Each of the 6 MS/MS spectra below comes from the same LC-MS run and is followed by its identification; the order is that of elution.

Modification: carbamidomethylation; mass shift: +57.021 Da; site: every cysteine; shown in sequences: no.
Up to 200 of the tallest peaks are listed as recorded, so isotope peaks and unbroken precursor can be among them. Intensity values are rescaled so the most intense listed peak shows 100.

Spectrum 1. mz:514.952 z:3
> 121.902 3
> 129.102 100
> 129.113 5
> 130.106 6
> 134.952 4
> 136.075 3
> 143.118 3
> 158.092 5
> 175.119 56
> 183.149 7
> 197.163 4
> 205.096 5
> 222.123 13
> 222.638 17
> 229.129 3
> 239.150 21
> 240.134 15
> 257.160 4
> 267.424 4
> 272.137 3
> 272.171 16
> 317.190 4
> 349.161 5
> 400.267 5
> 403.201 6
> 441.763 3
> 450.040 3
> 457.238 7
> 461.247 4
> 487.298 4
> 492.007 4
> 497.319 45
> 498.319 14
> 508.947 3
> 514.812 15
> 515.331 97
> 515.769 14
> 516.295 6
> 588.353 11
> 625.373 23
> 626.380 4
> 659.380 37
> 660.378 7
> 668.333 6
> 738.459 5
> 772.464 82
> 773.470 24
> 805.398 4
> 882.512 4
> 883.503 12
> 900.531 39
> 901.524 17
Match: KVNDPNHIQPPKR - confident
PTMs: none; Elemental formula: C67H111N23O19; Bond coverage: 7 of 12; Order not fixed by the main ion series: K1-D4, P5-N6, P11-K12
Fragment annotation: 129.113 (R immonium), 158.092 (y1-NH3), 175.119 (y1), 349.161 (internal PNH), 400.267 (y3), 403.201 (b7 2+), 457.238 (b4), 497.319 (y4), 498.319 (y4 M+1), 508.947 (precursor-H2O 3+), 625.373 (y5), 626.380 (y5 M+1), 668.333 (b6), 738.459 (y6), 805.398 (b7)

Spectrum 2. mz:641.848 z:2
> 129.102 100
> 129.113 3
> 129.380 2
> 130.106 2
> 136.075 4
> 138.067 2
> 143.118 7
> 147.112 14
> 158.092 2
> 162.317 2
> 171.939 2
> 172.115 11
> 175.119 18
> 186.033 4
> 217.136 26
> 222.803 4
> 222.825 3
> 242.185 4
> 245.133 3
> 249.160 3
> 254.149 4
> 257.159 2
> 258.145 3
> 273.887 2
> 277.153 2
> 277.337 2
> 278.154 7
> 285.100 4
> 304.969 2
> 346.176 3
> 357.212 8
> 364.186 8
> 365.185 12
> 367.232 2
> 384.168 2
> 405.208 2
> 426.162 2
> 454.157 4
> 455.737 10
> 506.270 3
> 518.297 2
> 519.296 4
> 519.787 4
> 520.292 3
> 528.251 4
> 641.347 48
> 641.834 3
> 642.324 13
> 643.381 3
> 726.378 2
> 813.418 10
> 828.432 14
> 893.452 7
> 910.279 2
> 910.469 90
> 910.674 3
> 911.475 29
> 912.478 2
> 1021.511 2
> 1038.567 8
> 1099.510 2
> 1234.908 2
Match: MLKPSAHLTER - confident
PTMs: none; Elemental formula: C55H95N17O16S; Bond coverage: 7 of 10; Order not fixed by the main ion series: M1-L2, A6-H7, T9-E10
Fragment annotation: 129.113 (R immonium), 158.092 (y1-NH3), 175.119 (y1), 217.136 (a2), 242.185 (internal LK), 245.133 (b2), 405.208 (y3), 455.737 (y8 2+), 506.270 (internal PSAHL), 518.297 (y4), 519.787 (y9 2+), 520.292 (y9 2+ M+1), 726.378 (y6), 813.418 (y7), 893.452 (y8-NH3), 910.469 (y8), 911.475 (y8 M+1), 912.478 (y8 M+2), 1038.567 (y9)

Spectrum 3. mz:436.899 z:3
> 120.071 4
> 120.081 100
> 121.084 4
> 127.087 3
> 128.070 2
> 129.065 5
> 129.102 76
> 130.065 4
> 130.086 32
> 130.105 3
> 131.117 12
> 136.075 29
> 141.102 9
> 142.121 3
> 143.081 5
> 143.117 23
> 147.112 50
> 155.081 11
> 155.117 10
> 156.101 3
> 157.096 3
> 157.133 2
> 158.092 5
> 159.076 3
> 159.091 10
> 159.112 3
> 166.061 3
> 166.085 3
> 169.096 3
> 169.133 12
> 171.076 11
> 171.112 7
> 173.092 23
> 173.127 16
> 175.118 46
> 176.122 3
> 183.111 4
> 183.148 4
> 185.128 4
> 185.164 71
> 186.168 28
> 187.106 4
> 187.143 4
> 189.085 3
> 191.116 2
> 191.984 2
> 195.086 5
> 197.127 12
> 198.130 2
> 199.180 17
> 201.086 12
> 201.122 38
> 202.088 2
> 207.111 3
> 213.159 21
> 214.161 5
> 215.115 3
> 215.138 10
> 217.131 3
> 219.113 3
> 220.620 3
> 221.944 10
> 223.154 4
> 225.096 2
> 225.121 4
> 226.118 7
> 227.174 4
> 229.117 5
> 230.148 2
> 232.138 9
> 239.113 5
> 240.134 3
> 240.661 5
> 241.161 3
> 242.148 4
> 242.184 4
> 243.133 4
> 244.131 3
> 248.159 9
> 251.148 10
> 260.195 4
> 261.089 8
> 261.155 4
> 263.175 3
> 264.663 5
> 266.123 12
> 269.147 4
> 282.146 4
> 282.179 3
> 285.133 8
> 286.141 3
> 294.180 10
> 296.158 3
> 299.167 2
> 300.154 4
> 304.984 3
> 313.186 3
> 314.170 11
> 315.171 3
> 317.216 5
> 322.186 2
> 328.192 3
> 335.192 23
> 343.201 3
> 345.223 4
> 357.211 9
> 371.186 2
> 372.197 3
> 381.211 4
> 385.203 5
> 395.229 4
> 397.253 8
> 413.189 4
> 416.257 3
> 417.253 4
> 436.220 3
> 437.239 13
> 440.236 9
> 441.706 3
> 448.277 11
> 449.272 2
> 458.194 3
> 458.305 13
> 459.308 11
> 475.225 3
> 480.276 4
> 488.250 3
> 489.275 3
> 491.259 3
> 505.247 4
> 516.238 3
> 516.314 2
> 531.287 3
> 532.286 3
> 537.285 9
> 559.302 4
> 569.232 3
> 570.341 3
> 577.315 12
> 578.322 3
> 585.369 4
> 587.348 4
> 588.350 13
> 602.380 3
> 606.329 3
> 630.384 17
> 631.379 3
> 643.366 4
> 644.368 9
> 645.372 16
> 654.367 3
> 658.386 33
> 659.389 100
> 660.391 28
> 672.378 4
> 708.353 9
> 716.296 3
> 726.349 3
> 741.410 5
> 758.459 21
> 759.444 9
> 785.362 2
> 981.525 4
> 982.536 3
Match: LKDIMMEISTK - fairly confident
PTMs: none; Elemental formula: C56H101N13O18S2; Bond coverage: 8 of 10; Order not fixed by the main ion series: L1-K2, I4-M5
Fragment annotation: 129.102 (y1-H2O), 130.086 (y1-NH3), 130.105 (y1-H2O M+1), 147.112 (y1), 159.091 (y3-H2O 2+), 230.148 (y2-H2O), 242.184 (b2), 248.159 (y2), 335.192 (y3), 357.211 (b3), 448.277 (y4), 559.302 (y5-H2O), 577.315 (y5), 578.322 (y5 M+1), 708.353 (y6)

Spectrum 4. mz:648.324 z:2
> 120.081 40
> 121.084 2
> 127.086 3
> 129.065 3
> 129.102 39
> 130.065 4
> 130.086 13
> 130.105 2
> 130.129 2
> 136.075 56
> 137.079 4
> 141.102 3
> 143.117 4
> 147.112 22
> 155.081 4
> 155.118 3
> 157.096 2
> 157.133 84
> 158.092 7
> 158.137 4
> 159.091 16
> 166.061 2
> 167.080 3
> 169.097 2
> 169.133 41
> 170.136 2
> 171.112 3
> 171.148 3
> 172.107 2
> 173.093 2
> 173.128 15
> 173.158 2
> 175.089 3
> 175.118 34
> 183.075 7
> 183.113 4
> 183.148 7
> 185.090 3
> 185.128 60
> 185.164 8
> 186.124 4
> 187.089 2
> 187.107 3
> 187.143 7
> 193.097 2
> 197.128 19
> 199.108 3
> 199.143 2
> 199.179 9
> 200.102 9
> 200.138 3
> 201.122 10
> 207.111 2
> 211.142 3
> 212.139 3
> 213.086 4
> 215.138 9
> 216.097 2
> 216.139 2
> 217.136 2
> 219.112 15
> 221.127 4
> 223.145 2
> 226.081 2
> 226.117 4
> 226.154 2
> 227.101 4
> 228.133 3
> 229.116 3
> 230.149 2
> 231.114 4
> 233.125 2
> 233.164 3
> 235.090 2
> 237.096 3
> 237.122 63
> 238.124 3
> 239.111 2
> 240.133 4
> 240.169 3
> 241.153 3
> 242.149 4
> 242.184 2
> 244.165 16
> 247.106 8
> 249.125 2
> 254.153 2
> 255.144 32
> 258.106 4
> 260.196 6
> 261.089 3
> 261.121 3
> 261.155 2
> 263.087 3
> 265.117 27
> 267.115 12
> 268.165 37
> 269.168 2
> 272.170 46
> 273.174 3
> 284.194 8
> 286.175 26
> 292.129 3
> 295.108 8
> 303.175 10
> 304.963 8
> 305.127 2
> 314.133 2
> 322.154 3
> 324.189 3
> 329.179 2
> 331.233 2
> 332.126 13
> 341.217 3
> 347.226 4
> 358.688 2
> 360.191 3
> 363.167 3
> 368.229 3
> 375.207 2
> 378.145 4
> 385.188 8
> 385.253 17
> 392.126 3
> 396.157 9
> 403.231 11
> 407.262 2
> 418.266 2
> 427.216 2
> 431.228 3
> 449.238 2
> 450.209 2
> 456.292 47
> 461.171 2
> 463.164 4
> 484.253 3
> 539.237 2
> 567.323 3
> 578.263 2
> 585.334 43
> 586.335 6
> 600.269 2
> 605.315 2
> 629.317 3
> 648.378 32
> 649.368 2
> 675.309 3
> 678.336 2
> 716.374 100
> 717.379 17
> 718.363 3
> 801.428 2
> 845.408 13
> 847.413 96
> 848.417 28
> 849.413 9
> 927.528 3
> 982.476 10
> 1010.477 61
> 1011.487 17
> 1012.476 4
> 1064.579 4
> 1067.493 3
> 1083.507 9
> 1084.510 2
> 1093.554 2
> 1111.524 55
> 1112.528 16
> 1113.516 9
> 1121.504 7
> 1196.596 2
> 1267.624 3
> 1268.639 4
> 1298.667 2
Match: ALTYMMEALPR - confident
PTMs: none; Elemental formula: C57H94N14O16S2; Bond coverage: 9 of 10; Order not fixed by the main ion series: A1-L2
Fragment annotation: 136.075 (Y immonium), 137.079 (Y immonium M+1), 157.133 (a2), 158.092 (y1-NH3), 158.137 (a2 M+1), 175.118 (y1), 183.148 (internal LP-CO), 185.128 (b2), 187.143 (internal LT-CO), 197.128 (internal LT-H2O), 211.142 (internal LP), 215.138 (internal LT), 216.139 (internal LT M+1), 237.122 (internal TY-CO), 238.124 (internal TY-CO M+1), 247.106 (internal TY-H2O), 255.144 (y2-NH3), 261.089 (internal ME), 263.087 (internal MM), 265.117 (internal TY), 267.115 (internal YM-CO), 268.165 (b3-H2O), 269.168 (b3-H2O M+1), 272.170 (y2), 273.174 (y2 M+1), 286.175 (b3), 295.108 (internal YM), 332.126 (internal MEA), 358.688 (y6 2+), 368.229 (y3-NH3), 378.145 (internal TYM-H2O), 385.253 (y3), 396.157 (internal TYM), 431.228 (b4-H2O), 449.238 (b4), 456.292 (y4), 463.164 (internal MMEA), 567.323 (y5-H2O), 585.334 (y5), 586.335 (y5 M+1), 716.374 (y6), 717.379 (y6 M+1), 847.413 (y7), 848.417 (y7 M+1), 849.413 (y7 M+2), 1010.477 (y8), 1011.487 (y8 M+1), 1111.524 (y9), 1112.528 (y9 M+1)

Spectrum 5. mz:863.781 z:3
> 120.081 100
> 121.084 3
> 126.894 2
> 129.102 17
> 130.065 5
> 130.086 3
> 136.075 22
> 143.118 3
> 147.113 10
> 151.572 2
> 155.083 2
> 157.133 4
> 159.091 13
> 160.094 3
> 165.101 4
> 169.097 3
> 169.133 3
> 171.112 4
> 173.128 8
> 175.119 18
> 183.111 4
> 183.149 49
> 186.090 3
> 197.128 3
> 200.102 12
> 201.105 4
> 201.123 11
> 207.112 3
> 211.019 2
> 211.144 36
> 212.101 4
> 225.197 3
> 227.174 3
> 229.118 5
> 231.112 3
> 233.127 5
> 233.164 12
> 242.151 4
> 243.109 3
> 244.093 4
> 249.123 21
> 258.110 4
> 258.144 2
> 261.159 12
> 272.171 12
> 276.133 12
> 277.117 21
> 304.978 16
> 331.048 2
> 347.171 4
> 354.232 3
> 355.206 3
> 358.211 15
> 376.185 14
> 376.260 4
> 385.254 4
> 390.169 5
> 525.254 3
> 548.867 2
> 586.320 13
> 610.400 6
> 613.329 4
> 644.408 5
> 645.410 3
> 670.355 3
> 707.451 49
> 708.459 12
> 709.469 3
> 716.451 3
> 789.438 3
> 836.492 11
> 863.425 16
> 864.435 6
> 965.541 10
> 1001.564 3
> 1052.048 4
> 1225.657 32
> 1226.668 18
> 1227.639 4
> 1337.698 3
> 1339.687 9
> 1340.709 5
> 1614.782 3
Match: FEPIFLDIFQNPYEEPPKLPR - confident
PTMs: none; Elemental formula: C125H181N27O33; Bond coverage: 11 of 20; Order not fixed by the main ion series: F1-E2, P3-I4, F5-Q10, P12-Y13, P17-K18
Fragment annotation: 120.081 (F immonium), 121.084 (F immonium M+1), 136.075 (Y immonium), 175.119 (y1), 183.149 (internal PI-CO), 201.123 (internal LD-CO), 211.144 (internal PI), 212.101 (internal NP), 229.118 (internal LD), 233.164 (internal IF-CO), 243.109 (internal QN), 249.123 (a2), 261.159 (internal IF), 272.171 (y2), 276.133 (internal FQ), 277.117 (b2), 354.232 (y6 2+), 358.211 (internal PIF), 376.185 (internal FLD), 385.254 (y3), 586.320 (internal PIFLD), 610.400 (y5), 613.329 (y10 2+), 670.355 (y11 2+), 707.451 (y6), 708.459 (y6 M+1), 709.469 (y6 M+2), 836.492 (y7), 965.541 (y8), 1052.048 (y17 2+), 1225.657 (y10), 1226.668 (y10 M+1), 1339.687 (y11)

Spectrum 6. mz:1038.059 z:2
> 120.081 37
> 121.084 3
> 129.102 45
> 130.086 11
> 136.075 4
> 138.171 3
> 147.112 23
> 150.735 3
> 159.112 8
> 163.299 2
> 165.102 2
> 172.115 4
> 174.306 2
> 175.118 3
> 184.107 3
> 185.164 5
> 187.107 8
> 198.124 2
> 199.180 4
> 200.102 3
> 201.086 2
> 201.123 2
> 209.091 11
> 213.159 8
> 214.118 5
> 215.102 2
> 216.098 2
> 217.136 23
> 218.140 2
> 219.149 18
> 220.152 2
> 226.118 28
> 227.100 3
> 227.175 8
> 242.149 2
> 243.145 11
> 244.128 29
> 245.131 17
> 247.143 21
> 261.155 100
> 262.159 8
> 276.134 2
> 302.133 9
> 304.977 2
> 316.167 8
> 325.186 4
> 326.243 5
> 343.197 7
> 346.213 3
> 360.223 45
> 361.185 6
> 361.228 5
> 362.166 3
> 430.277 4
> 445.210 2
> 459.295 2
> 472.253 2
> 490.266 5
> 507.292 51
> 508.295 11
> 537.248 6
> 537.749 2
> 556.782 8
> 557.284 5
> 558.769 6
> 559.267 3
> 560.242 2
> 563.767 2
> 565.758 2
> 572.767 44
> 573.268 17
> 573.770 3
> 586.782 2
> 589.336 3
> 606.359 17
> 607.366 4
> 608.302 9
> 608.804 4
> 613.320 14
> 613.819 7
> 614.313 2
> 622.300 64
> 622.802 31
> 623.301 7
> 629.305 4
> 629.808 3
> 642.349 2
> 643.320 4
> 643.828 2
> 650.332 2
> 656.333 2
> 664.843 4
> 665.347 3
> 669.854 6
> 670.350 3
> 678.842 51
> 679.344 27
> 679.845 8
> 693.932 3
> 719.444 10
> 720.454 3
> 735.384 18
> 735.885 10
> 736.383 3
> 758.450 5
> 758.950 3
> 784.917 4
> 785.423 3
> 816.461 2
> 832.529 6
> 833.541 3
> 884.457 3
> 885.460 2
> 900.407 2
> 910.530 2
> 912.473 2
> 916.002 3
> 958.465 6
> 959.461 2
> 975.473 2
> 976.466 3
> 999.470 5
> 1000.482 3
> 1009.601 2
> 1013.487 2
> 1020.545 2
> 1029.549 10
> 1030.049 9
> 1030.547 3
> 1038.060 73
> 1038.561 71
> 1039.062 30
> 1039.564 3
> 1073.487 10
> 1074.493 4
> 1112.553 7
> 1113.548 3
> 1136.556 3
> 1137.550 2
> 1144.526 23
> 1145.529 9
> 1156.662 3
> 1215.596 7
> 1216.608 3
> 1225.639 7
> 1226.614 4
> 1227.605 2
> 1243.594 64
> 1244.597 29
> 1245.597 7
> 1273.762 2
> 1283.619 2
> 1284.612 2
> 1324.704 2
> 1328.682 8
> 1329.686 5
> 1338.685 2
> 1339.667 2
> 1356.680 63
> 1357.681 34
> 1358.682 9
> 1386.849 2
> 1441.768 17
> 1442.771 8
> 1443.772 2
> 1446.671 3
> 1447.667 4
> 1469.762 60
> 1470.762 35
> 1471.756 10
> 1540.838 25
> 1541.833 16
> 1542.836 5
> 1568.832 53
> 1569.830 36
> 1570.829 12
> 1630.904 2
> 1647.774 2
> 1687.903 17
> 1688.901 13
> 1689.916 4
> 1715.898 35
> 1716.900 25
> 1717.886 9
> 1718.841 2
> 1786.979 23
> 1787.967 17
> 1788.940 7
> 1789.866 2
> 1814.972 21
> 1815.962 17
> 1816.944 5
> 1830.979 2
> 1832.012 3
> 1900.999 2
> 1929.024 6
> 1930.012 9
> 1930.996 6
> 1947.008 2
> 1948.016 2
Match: MLAEDELRDAVLLVFVNK - confident
PTMs: none; Elemental formula: C93H155N23O28S; Bond coverage: 16 of 17; Order not fixed by the main ion series: M1-L2
Fragment annotation: 120.081 (F immonium), 121.084 (F immonium M+1), 129.102 (y1-H2O), 130.086 (y1-NH3), 147.112 (y1), 185.164 (internal VL-CO), 199.180 (internal LL-CO), 201.086 (internal AE), 213.159 (internal VL), 214.118 (internal VN), 217.136 (a2), 218.140 (a2 M+1), 219.149 (internal VF-CO), 220.152 (internal VF-CO M+1), 227.175 (internal LL), 243.145 (y2-H2O), 244.128 (y2-NH3), 247.143 (internal VF), 261.155 (y2), 262.159 (y2 M+1), 316.167 (b3), 326.243 (internal VLL), 343.197 (y3-NH3), 346.213 (internal VFV), 360.223 (y3), 361.185 (internal FVN), 361.228 (y3 M+1), 445.210 (b4), 459.295 (internal LVFV), 490.266 (y4-NH3), 507.292 (y4), 508.295 (y4 M+1), 537.248 (b9 2+), 537.749 (b9 2+ M+1), 560.242 (b5), 563.767 (b10-H2O 2+), 572.767 (b10 2+), 573.268 (b10 2+ M+1), 573.770 (b10 2+ M+2), 589.336 (y5-NH3), 606.359 (y5), 607.366 (y5 M+1), 622.300 (b11 2+), 622.802 (b11 2+ M+1), 623.301 (b11 2+ M+2), 678.842 (b12 2+), 679.344 (b12 2+ M+1), 679.845 (b12 2+ M+2), 693.932 (y12 2+), 719.444 (y6), 735.384 (b13 2+), 735.885 (b13 2+ M+1), 736.383 (b13 2+ M+2), 758.450 (y13 2+), 758.950 (y13 2+ M+1), 784.917 (b14 2+), 785.423 (b14 2+ M+1), 832.529 (y7), 916.002 (y16 2+), 958.465 (b8), 959.461 (b8 M+1), 1029.549 (precursor-NH3 2+), 1030.049 (precursor-NH3 2+ M+1), 1030.547 (precursor-NH3 2+ M+2), 1038.060 (precursor 2+), 1038.561 (precursor 2+ M+1), 1039.062 (precursor 2+ M+2), 1039.564 (precursor 2+ M+3), 1073.487 (b9), 1074.493 (b9 M+1), 1144.526 (b10), 1145.529 (b10 M+1), 1215.596 (a11), 1216.608 (a11 M+1), 1243.594 (b11), 1244.597 (b11 M+1), 1245.597 (b11 M+2), 1273.762 (y11), 1328.682 (a12), 1329.686 (a12 M+1), 1356.680 (b12), 1357.681 (b12 M+1), 1358.682 (b12 M+2), 1386.849 (y12), 1441.768 (a13), 1442.771 (a13 M+1), 1443.772 (a13 M+2), 1469.762 (b13), 1470.762 (b13 M+1), 1471.756 (b13 M+2), 1540.838 (a14), 1541.833 (a14 M+1), 1542.836 (a14 M+2), 1568.832 (b14), 1569.830 (b14 M+1), 1570.829 (b14 M+2), 1630.904 (y14), 1687.903 (a15), 1688.901 (a15 M+1), 1689.916 (a15 M+2), 1715.898 (b15), 1716.900 (b15 M+1), 1786.979 (a16), 1787.967 (a16 M+1), 1814.972 (b16), 1815.962 (b16 M+1), 1830.979 (y16), 1929.024 (b17), 1930.012 (b17 M+1)

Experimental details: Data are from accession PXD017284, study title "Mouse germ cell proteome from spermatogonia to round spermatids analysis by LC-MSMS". The sample is from Mus musculus. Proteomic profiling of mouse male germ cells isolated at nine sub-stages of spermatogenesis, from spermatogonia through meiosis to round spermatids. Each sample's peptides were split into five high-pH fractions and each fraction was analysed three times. Sample details: material: male germ cells; fraction: fraction 4. The proteins had been digested by trypsin. Instrument and fragmentation method: Q Exactive HF, HCD.